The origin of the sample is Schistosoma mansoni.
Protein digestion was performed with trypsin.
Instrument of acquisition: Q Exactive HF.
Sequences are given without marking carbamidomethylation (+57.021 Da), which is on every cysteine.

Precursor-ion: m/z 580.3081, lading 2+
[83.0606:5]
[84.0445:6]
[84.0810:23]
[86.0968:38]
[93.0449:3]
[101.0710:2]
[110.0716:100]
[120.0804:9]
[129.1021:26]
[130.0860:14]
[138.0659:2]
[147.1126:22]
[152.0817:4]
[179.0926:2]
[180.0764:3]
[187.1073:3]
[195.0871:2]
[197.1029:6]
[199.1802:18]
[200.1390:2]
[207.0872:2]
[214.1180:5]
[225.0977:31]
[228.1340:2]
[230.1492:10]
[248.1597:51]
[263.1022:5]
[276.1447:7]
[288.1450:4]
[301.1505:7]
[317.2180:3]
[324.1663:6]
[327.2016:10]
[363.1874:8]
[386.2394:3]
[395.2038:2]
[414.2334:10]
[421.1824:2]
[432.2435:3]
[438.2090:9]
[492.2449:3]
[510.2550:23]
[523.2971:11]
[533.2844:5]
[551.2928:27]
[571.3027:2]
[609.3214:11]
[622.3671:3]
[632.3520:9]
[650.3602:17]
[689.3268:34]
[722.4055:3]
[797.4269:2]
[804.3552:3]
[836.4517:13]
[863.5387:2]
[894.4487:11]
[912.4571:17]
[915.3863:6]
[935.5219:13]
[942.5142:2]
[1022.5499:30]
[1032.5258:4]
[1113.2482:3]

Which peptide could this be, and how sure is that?
HSVNIVFDTK (near certain)

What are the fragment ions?
84.0810 → Imm-K-NH3
86.0968 → Imm-L/I
110.0716 → Imm-H
120.0804 → Imm-F
129.1021 → y1-H2O
130.0860 → y1-NH3
147.1126 → y1
187.1073 → SV internal
197.1029 → a2
200.1390 → NI-CO internal
207.0872 → b2-H2O
214.1180 → VN internal
225.0977 → b2
228.1340 → NI internal
230.1492 → y2-H2O
248.1597 → y2
263.1022 → FD internal
301.1505 → SVN internal
324.1663 → b3
327.2016 → VNI internal
363.1874 → y3
414.2334 → SVNI internal
421.1824 → b4-NH3
438.2090 → b4
492.2449 → y4-H2O
510.2550 → y4
523.2971 → a5
533.2844 → b5-H2O
551.2928 → b5
571.3027 → prec-H2O++
609.3214 → y5
622.3671 → a6
632.3520 → b6-H2O
650.3602 → b6
722.4055 → y6
797.4269 → b7
836.4517 → y7
894.4487 → b8-H2O
912.4571 → b8
935.5219 → y8
1022.5499 → y9
Likely interfering peptide: LIQDPCDGIK, charge 2, m/z 579.79; its peaks: y3 317.2180, y4 432.2435, y6 689.3268, y7 804.3552